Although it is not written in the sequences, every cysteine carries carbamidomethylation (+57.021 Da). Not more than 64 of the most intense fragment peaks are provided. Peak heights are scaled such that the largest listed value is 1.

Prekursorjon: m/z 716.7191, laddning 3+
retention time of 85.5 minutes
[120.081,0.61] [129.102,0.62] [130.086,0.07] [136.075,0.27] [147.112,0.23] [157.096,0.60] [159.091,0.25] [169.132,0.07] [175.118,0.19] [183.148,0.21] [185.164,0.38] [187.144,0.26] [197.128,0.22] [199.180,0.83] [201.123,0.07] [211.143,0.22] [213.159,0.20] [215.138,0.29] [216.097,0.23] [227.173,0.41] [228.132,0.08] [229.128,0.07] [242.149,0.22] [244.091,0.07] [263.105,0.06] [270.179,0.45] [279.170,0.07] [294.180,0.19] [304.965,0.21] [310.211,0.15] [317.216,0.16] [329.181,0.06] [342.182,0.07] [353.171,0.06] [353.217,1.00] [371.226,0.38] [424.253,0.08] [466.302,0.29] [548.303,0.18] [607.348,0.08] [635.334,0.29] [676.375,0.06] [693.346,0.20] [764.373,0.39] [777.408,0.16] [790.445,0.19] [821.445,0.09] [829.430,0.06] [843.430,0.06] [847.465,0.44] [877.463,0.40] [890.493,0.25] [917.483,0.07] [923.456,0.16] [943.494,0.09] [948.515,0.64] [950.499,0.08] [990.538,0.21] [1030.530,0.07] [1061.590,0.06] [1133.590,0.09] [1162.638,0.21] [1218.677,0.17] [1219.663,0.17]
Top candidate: ILASWTSSAIQILESGSSGLK (high)
Mods: none | Chemical formula: C95H158N24O32 | Error: -5.5 ppm | Intensity explained: 28% | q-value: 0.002 | Protein: tRNA (32-2'-O)-methyltransferase regulator THADA (Thada, A8C756) | Residues: 359-379 | Organism: Mus musculus | Measured neutral mass: 2147.135 Da
Peak labels: y1-H2O 129.102, y1-NH3 130.086, y1 147.112, imm. W 159.091, a2 199.180, b2 227.173, y3 317.216, y6 548.303, y12-H2O++ 607.348, y7 635.334, y8 764.373, y9 877.463, b9 917.483, y10 990.538

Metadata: The sample was sourced from Mus musculus. Proteomic profiling of mouse male germ cells isolated at nine sub-stages of spermatogenesis, from spermatogonia through meiosis to round spermatids. Each sample's peptides were split into five high-pH fractions and each fraction was analysed three times. Experimental condition: material: male germ cells; fraction: fraction 5. The enzyme used for digestion was trypsin. The mass spectrometer used was Q Exactive HF, with HCD as the fragmentation method.